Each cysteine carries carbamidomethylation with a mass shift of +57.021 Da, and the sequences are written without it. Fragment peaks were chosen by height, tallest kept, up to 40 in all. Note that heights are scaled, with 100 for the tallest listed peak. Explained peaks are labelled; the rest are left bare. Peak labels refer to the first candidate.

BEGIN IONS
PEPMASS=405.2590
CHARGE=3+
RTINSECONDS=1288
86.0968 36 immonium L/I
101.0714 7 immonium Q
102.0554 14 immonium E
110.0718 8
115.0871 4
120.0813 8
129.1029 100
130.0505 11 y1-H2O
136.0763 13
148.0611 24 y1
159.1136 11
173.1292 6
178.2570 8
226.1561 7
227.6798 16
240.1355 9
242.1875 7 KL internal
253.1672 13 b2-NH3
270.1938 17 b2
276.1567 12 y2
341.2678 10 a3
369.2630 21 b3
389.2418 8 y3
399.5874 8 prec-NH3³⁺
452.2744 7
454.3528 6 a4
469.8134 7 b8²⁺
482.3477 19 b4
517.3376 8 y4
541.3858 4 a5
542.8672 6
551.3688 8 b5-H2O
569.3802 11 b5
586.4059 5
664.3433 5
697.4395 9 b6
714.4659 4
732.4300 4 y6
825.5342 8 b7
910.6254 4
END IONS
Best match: LRVLSQKLKE - 99%
Modifications: none; Monoisotopic mass: 1212.7554 Da; Error: -0.2 ppm; Bond coverage: 8 of 9; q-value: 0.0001; From protein: U3 small nucleolar RNA-associated protein 14 homolog A (UTP14A, Q9BVJ6); Position in protein: 460-469; Precursor neutral mass: 1212.755 Da

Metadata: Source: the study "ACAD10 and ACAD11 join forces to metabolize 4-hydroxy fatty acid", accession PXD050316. Sample origin: Homo sapiens. HA/SBP-tagged ACAD10 affinity-purified from HepG2 lysate with anti-HA or streptavidin beads; S-Trap digestion with trypsin/LysC; nano-LC reversed-phase C18 gradient; Orbitrap Fusion Lumos DDA with HCD, Orbitrap MS1/MS2; Proteome Discoverer Sequest search. For these measurements the instrument was Orbitrap Fusion Lumos and fragmentation was done by HCD.